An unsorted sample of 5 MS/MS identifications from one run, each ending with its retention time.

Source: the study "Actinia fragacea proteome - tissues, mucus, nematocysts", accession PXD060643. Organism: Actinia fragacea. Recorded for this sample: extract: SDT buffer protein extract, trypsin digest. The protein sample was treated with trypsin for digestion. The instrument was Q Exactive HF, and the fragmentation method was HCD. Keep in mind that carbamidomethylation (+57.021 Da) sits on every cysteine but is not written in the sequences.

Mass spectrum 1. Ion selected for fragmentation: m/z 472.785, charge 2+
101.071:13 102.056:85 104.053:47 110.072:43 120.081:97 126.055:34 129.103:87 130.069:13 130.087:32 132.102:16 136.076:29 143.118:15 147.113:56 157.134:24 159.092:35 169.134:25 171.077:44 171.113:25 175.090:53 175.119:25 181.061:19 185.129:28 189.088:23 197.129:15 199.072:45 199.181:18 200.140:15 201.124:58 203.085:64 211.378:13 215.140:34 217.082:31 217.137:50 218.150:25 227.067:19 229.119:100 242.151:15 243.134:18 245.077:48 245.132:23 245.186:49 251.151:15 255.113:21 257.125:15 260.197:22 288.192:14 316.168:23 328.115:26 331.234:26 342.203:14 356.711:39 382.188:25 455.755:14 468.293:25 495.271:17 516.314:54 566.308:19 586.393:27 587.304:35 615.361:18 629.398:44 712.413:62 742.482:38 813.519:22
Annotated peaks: 101.071 is Q immonium, 104.053 is M immonium, 129.103 is y_1-H2O, 130.087 is y_1-NH3, 147.113 is y_1, 175.090 is a_2, 203.085 is b_2, 257.125 is internal GQA, 260.197 is y_2, 316.168 is b_3, 331.234 is y_3, 516.314 is y_5, 629.398 is y_6, 742.482 is y_7, 813.519 is y_8
Top candidate: MALLGQALK 0.99
Eluted at 44.7 min

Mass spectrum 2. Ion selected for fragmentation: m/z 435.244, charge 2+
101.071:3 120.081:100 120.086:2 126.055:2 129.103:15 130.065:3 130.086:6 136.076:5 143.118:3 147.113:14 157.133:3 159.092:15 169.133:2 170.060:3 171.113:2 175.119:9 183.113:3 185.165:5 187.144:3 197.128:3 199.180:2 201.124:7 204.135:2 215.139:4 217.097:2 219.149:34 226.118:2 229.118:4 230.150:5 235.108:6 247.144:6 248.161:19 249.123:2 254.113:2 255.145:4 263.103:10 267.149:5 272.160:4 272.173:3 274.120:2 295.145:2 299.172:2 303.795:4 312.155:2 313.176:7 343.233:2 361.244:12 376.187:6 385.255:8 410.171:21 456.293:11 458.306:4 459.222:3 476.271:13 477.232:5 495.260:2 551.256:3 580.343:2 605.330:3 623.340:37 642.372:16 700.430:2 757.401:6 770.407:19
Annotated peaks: 120.081 is F immonium, 129.103 is y_1-H2O, 130.086 is y_1-NH3, 147.113 is y_1, 187.144 is internal LT-CO, 197.128 is internal LT-H2O, 201.124 is internal DL-CO, 215.139 is internal LT, 219.149 is a_2, 229.118 is internal DL, 230.150 is y_2-H2O, 235.108 is internal FD-CO, 247.144 is b_2, 248.161 is y_2, 263.103 is internal FD, 267.149 is internal FF-CO, 295.145 is internal FF, 343.233 is y_3-H2O, 361.244 is y_3, 376.187 is internal FDL, 410.171 is internal FFD, 476.271 is y_4, 477.232 is internal FDLT, 605.330 is y_5-H2O, 623.340 is y_5, 770.407 is y_6
Top candidate: VFFDLTK 0.99
Eluted at 50.7 min

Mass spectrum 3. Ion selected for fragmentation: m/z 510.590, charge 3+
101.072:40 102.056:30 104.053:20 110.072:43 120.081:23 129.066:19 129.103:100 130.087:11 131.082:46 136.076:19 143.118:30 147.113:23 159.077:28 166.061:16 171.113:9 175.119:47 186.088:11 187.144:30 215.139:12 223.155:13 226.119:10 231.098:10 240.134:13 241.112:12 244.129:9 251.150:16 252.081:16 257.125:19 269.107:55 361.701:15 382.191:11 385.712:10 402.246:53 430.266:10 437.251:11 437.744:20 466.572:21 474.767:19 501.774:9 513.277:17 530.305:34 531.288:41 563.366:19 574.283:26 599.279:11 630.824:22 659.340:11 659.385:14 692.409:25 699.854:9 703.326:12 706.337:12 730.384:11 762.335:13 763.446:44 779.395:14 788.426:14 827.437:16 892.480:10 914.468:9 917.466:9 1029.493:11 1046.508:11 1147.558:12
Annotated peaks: 101.072 is Q immonium, 102.056 is E immonium, 131.082 is a_2, 159.077 is b_2, 175.119 is y_1, 240.134 is b_3-H2O, 402.246 is y_4, 513.277 is y_5-NH3, 530.305 is y_5, 703.326 is b_7, 730.384 is y_7, 827.437 is y_8, 914.468 is y_9, 1029.493 is y_10
Top candidate: SAVDKDSPAEQGGLR 0.99
Eluted at 16.1 min

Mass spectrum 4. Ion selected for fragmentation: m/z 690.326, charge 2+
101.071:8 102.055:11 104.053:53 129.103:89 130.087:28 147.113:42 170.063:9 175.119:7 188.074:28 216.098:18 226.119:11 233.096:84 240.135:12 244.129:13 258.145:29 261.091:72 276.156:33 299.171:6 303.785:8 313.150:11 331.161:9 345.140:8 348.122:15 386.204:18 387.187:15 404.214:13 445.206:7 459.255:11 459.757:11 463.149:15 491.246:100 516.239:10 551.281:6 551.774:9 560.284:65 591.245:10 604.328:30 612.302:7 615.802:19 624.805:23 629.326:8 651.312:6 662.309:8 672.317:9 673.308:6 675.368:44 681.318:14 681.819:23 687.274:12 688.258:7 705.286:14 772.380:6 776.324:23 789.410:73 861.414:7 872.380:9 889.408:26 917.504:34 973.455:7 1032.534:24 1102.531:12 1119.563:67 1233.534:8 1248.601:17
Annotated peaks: 101.071 is Q immonium, 102.055 is E immonium, 104.053 is M immonium, 129.103 is y_1-H2O, 130.087 is y_1-NH3, 147.113 is y_1, 216.098 is internal SQ, 233.096 is a_2, 244.129 is internal DK, 258.145 is y_2-H2O, 261.091 is b_2, 276.156 is y_2, 299.171 is internal NAI, 313.150 is internal SDK-H2O, 331.161 is internal SDK, 345.140 is internal SQE, 348.122 is b_3, 386.204 is y_3-H2O, 387.187 is y_3-NH3, 404.214 is y_3, 445.206 is b_8^2, 459.255 is y_8^2, 459.757 is y_8^2 M+1, 463.149 is b_4, 491.246 is y_4, 551.281 is y_10-H2O^2, 551.774 is y_10-NH3^2, 560.284 is y_10^2, 591.245 is b_5, 604.328 is y_5, 615.802 is y_11-H2O^2, 624.805 is y_11^2, 675.368 is y_6, 681.318 is parent-H2O^2, 681.819 is parent-NH3^2, 687.274 is b_6-H2O, 688.258 is b_6-NH3, 705.286 is b_6, 772.380 is y_7-NH3, 776.324 is b_7, 789.410 is y_7, 861.414 is a_8, 872.380 is b_8-NH3, 889.408 is b_8, 917.504 is y_8, 1032.534 is y_9, 1102.531 is y_10-NH3, 1119.563 is y_10, 1233.534 is b_11, 1248.601 is y_11
Top candidate: MESDKNAISQEK 0.99
Eluted at 9.2 min

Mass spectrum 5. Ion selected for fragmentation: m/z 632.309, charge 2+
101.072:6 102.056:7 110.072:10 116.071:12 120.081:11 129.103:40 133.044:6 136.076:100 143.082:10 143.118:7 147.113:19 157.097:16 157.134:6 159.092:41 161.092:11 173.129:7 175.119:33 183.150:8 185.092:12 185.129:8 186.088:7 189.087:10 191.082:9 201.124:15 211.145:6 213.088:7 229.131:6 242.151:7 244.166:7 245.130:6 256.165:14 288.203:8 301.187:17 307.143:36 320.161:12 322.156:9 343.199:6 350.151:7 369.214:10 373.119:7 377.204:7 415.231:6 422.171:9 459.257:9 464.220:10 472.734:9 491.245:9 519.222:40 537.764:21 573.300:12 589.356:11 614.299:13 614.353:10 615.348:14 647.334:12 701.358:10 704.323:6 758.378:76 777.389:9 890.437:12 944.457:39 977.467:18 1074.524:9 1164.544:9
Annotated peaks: 101.072 is Q immonium, 129.103 is a_2, 136.076 is Y immonium, 147.113 is y_1, 157.097 is b_2, 159.092 is W immonium, 186.088 is internal GQ, 244.166 is y_2, 301.187 is y_3, 320.161 is b_3, 322.156 is internal YW-CO, 350.151 is internal YW, 459.257 is y_5, 464.220 is y_9-NH3^2, 472.734 is y_9^2, 573.300 is y_6, 701.358 is y_7, 758.378 is y_8, 944.457 is y_9, 1164.544 is y_11
Top candidate: VGYWGQNSAGPK 0.99
Eluted at 28.2 min